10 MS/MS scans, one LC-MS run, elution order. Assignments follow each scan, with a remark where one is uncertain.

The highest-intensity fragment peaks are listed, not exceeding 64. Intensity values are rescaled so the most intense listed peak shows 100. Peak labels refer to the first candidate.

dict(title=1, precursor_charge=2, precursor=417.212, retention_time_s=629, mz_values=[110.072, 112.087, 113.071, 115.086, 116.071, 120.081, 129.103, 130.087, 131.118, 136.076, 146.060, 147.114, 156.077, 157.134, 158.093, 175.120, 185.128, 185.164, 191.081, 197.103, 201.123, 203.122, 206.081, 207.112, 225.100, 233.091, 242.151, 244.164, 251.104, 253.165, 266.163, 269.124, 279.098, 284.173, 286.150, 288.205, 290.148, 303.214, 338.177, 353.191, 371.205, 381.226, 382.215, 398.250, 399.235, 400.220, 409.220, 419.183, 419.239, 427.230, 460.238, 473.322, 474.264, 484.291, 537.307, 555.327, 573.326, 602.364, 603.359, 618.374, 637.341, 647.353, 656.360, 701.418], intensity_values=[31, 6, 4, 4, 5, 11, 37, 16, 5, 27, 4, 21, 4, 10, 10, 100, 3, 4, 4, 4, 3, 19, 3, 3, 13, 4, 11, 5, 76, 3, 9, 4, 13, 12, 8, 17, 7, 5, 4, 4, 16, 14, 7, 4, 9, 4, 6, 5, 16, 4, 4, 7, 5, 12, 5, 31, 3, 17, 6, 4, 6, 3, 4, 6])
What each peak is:
* 251.104 = a2
* 129.103 = y1-H2O
* 555.327 = y5
* 110.072 = immonium H
* 136.076 = immonium Y
* 147.114 = y1
* 130.087 = y1-NH3
* 371.205 = y3
* 279.098 = b2
* 284.173 = y2
* 484.291 = y4
* 266.163 = y2-H2O
* 409.220 = internal-AISH
* 353.191 = y3-H2O
Peptide: DYAISHK (confidence 90%)
Mods: none
Elemental formula: C37H56N10O12
Calculated mass: 832.4079 Da
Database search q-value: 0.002
Observed mass: 832.409 Da

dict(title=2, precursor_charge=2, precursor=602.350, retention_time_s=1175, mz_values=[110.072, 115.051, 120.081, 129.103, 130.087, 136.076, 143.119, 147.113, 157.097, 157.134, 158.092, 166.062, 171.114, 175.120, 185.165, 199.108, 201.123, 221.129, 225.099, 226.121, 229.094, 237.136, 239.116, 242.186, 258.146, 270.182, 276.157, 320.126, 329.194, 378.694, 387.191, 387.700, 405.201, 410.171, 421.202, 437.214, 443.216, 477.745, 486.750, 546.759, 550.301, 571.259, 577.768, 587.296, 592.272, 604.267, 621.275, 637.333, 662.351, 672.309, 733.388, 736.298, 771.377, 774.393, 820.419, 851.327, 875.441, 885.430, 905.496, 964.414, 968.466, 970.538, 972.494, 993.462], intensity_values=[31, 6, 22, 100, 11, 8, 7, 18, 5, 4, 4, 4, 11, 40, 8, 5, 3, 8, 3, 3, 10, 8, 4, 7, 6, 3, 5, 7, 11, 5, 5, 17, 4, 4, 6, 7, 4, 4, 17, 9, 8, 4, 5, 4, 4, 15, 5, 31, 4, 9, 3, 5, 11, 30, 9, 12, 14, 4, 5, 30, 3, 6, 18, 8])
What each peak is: -
Peptide: no reliable match
Observed mass: 1202.685 Da
Seems to contain ions of: GGNPTHSIFDR/2 at m/z 600.79, with b2 115.051, y1 175.120, b3 229.094, y3 437.214, y4 550.301, y5 637.333, y6 774.393, y7 875.441, y8 972.494

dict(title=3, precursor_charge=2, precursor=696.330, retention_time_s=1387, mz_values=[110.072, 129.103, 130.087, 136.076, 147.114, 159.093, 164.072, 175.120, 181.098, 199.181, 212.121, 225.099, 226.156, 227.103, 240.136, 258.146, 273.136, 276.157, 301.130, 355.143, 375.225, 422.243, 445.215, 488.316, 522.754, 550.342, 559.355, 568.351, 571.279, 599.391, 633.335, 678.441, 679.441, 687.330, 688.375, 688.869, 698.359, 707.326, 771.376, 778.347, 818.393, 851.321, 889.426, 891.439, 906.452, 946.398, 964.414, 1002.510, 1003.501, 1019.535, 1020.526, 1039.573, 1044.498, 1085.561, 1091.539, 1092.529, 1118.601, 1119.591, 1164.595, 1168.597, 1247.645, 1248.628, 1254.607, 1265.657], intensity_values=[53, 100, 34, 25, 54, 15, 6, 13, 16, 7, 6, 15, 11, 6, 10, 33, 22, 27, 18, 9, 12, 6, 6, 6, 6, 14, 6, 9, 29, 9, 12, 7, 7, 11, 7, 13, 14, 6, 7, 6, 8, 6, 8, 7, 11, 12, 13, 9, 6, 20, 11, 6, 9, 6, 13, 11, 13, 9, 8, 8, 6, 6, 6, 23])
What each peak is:
* 129.103 = y1-H2O
* 147.114 = y1
* 110.072 = immonium H
* 130.087 = y1-NH3
* 136.076 = immonium Y
* 273.136 = a2
* 301.130 = b2
* 159.093 = immonium W
* 1091.539 = y9
* 946.398 = b8
* 687.330 = precursor-H2O²⁺
* 1254.607 = y10
Peptide: HYAQTSEEWLK (confidence 60%) / EGLKLDDSEEEK (confidence 5%) / EGLKLDESEDEK (confidence 5%) / another sequence or form (confidence 30%)
More than one sequence is compatible with the scan.
Observed mass: 1390.645 Da

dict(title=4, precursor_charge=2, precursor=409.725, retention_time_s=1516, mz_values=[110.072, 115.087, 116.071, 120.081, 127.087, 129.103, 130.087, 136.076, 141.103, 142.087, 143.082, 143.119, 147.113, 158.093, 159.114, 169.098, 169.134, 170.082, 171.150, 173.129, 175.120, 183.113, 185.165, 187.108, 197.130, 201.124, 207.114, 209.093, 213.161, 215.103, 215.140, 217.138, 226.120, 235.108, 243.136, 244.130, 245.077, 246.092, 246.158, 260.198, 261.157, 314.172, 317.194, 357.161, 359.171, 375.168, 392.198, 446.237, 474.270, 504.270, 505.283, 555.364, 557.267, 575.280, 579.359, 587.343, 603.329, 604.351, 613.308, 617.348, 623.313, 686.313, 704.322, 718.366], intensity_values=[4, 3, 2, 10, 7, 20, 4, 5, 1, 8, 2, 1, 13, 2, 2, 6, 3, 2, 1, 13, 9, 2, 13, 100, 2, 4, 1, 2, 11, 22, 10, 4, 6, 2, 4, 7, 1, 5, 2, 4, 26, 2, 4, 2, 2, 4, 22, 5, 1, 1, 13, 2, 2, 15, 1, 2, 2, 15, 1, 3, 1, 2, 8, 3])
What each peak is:
* 187.108 = a2
* 261.157 = y2
* 392.198 = y3
* 215.103 = b2
* 129.103 = y1-H2O
* 604.351 = y5
* 147.113 = y1
* 505.283 = y4
* 185.165 = internal-VI-CO
* 213.161 = internal-VI
* 244.130 = y2-NH3
* 246.092 = internal-MN
* 130.087 = y1-NH3
* 375.168 = y3-NH3
* 314.172 = b3
Peptide: DVVIMNK (confidence 85%) / another sequence or form (confidence 15%)
Mods: none
Elemental formula: C35H63N9O11S
Calculated mass: 817.4368 Da
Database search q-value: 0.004
Observed mass: 817.435 Da

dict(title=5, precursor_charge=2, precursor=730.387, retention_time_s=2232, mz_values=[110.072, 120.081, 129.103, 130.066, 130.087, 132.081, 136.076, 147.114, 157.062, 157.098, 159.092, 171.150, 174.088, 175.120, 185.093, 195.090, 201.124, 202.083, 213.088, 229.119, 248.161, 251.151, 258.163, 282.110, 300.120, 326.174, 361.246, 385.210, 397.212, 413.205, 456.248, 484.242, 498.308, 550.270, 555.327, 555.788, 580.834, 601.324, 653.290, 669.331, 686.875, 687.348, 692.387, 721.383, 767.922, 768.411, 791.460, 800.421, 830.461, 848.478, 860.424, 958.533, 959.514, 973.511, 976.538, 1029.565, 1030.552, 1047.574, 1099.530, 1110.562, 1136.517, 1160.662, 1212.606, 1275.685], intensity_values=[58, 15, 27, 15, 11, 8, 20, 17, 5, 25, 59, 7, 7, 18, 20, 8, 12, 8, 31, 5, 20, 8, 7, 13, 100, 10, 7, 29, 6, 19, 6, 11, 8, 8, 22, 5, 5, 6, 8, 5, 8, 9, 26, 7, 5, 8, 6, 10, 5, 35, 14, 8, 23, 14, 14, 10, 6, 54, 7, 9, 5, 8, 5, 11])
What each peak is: -
Peptide: unidentified
Observed mass: 1458.759 Da

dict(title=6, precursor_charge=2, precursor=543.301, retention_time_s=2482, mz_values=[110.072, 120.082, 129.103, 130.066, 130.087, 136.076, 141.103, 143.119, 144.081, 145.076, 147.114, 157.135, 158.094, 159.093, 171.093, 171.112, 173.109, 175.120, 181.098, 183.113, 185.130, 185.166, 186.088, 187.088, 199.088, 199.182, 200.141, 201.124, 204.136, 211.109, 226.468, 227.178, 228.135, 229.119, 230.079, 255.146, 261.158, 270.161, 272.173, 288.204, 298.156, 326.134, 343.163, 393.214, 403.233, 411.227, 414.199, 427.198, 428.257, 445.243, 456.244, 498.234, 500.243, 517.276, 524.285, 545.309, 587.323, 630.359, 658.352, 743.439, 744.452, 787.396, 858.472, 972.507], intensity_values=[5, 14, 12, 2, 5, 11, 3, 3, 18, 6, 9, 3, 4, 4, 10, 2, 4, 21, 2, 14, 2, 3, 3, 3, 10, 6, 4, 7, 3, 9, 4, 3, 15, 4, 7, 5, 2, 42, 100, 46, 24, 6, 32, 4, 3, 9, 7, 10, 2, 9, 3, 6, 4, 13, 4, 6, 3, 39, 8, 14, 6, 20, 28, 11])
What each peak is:
* 288.204 = y2
* 630.359 = y5
* 343.163 = b3
* 858.472 = y7
* 175.120 = y1
* 228.135 = b2
* 743.439 = y6
* 517.276 = y4
* 972.507 = y8
* 211.109 = b2-NH3
* 326.134 = b3-NH3
* 200.141 = a2
* 158.094 = y1-NH3
* 500.243 = y4-NH3
* 403.233 = y3
* 456.244 = b4
Peptide: LNDIINDIR (confidence 99%)
Mods: none
Elemental formula: C46H80N14O16
Calculated mass: 1084.5877 Da
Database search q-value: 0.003
Observed mass: 1084.587 Da

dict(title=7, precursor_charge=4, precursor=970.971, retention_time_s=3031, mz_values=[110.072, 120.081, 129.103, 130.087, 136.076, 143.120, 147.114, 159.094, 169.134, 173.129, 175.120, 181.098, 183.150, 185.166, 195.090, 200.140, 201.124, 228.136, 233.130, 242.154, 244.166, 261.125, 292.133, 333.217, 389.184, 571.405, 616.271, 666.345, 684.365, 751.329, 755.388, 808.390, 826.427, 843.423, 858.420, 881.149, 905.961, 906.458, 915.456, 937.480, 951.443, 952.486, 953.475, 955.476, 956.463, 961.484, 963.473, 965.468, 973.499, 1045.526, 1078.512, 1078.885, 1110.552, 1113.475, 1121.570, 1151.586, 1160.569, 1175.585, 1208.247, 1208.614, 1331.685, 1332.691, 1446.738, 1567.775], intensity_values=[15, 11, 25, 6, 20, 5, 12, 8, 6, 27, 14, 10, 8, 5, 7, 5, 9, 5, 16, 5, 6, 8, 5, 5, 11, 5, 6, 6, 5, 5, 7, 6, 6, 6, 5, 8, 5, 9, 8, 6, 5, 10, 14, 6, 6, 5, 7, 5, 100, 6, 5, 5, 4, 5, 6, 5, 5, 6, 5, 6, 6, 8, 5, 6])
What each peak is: -
Peptide: no peptide assigned
Observed mass: 3879.855 Da

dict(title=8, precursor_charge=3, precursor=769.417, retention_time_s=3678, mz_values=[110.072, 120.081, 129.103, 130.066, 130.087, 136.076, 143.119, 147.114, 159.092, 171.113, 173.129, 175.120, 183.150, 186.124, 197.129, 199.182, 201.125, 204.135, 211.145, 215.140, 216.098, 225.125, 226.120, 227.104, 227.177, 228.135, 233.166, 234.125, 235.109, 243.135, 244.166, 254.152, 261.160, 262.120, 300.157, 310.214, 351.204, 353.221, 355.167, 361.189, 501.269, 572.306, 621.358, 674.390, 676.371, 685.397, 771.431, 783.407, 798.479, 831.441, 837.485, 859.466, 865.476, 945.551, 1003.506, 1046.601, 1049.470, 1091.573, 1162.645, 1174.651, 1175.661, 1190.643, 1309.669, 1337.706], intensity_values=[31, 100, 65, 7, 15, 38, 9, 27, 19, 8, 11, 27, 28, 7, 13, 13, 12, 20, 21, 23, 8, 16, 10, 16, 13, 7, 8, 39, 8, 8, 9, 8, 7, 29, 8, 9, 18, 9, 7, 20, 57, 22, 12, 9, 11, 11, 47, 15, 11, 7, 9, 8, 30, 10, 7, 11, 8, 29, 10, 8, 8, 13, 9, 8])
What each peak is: -
Peptide: unidentified
Observed mass: 2305.229 Da

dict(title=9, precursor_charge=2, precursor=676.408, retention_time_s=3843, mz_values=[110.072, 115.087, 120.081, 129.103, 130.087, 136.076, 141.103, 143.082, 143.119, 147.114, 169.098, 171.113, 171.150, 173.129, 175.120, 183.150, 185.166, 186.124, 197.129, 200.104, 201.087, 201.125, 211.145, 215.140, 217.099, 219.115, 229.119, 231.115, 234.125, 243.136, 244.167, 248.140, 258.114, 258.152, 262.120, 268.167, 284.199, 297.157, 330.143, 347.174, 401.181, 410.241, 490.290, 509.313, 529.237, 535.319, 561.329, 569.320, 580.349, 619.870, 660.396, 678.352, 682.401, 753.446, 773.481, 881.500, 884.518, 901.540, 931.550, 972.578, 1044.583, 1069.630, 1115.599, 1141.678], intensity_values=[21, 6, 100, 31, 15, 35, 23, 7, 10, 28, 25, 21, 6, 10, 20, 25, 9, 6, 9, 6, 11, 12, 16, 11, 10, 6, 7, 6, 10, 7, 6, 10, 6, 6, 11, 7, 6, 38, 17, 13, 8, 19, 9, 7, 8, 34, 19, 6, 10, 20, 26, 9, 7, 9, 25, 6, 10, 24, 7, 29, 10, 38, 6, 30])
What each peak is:
* 136.076 = immonium Y
* 1141.678 = y10
* 183.150 = a2
* 175.120 = y1
* 619.870 = y11²⁺
* 211.145 = b2
* 931.550 = y8
Peptide: LPPLGLNIYVPR (confidence 55%) / another sequence or form (confidence 45%)
Observed mass: 1350.801 Da

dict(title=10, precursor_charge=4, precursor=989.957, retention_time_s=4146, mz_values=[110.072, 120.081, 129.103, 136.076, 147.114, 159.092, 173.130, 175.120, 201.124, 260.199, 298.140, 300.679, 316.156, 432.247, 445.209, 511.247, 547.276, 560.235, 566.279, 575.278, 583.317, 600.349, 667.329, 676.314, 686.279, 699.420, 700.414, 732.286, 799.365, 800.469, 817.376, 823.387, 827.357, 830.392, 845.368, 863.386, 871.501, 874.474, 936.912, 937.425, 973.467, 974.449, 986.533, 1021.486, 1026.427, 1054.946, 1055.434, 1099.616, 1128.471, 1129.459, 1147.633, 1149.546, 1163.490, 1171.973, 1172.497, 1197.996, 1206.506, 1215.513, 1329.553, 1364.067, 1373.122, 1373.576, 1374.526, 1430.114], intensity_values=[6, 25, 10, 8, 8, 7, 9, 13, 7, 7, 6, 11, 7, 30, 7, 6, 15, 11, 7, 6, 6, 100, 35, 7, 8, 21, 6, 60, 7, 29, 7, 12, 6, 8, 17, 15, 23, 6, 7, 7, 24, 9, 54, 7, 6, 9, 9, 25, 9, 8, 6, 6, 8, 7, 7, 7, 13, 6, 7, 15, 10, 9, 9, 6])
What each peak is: -
Peptide: unidentified
Observed mass: 3955.799 Da

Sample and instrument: Proteins were subjected to digestion with trypsin. Fragmented using HCD.